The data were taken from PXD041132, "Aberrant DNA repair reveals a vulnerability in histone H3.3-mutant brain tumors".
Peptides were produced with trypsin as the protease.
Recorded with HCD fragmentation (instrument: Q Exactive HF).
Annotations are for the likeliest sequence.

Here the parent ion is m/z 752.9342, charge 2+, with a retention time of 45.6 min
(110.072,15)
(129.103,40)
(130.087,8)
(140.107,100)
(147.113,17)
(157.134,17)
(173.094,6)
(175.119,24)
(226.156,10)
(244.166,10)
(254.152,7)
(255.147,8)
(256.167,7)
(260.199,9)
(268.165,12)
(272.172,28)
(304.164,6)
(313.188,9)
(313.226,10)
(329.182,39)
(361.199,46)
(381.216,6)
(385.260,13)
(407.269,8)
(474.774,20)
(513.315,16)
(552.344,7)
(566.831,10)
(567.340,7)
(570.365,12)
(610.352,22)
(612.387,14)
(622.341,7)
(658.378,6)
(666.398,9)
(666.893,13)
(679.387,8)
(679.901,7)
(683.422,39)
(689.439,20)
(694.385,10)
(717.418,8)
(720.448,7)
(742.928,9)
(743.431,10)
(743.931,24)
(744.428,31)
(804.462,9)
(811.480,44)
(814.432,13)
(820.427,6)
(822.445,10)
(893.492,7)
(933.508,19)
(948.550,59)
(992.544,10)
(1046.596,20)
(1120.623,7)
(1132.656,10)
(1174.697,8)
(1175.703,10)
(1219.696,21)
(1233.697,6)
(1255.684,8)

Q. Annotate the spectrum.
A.
110.072 imm H
173.094 b2
175.119 y1
255.147 y2-NH3
268.165 b3-H2O
272.172 y2
385.260 y3
474.774 y8²⁺
513.315 y4
566.831 y9²⁺
610.352 y10²⁺
612.387 y5
658.378 y11-NH3²⁺
666.398 y6-NH3
666.893 y11²⁺
683.422 y6
694.385 b6
717.418 y12²⁺
743.931 precursor-H2O²⁺
744.428 precursor-NH3²⁺
811.480 y7
822.445 b7
893.492 b8
948.550 y8
992.544 b9
1120.623 b10
1132.656 y9
1219.696 y10
1233.697 b11

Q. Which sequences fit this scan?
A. ATLSK[Propionyl]HQAVQLPR (0.90)

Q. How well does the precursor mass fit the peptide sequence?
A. The calculated m/z equals 752.9334; accordingly, the error equals +1.1 ppm.

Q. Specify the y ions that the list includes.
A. y1, y2, y3, y4, y5, y6, y7, y8, y9, y10, y11 and y12.

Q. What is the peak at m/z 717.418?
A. At m/z 717.418 the ion is y12²⁺, which denotes the last 12 residues (TLSKHQAVQLPR), charge 2+.

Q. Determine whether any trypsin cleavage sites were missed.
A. None were missed.